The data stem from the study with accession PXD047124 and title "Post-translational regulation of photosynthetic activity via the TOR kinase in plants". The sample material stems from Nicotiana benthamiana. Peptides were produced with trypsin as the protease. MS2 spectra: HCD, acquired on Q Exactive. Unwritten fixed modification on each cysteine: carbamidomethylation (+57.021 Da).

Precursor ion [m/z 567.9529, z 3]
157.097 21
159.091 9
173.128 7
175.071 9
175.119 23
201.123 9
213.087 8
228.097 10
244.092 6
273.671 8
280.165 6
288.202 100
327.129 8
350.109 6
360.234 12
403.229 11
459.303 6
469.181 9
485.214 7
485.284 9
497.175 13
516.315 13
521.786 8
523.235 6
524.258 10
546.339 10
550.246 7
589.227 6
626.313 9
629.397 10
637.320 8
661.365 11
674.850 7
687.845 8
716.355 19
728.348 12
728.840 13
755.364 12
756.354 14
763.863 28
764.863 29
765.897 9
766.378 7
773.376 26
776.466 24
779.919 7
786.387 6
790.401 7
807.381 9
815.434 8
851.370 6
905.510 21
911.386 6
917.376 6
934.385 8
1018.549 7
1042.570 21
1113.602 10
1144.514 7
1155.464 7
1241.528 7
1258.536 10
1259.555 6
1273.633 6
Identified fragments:
y1	175.119
y2	288.202
y3	403.229
y4	516.315
y5	629.397
y6	776.466
y7	905.510
y8	1042.570
y8(2+)	521.786
y9	1113.602
y10	1273.633
y10(2+)	637.320
y11(2+)	687.845
y12(2+)	716.355
y13(2+)	773.376
b2	157.097
y13-NH3(2+)	764.863
b14-H2O(2+)	755.364
internal-AHEF	485.214
Top hit: GVNGTCAHEFIIDLR
Certainty: confident, 99%
Modified residues: only the fixed ones
Theoretical neutral mass: 1700.8304 Da
Intensity explained: 49%
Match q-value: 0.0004
Precursor neutral mass: 1700.837 Da
Residues whose order the peaks leave open: G1-V2